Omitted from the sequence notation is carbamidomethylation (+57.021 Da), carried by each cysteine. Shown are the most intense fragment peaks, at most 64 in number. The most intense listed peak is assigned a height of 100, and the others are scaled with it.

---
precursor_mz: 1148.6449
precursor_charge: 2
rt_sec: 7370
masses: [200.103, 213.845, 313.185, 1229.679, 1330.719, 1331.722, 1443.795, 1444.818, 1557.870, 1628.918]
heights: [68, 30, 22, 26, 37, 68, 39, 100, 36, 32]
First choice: AQLQDIAILTGGQVITEEVGLK (possible, 60%)
Marked peaks: {"b2+": 200.10, "b3+": 313.19, "y12+": 1229.68, "y13+": 1330.72, "y14+": 1443.80}

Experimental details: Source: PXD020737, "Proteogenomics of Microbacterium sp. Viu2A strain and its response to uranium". Species: Microbacterium sp. Experimental condition: strain: Viu2A. Cleaved with trypsin. Instrument: Q Exactive HF.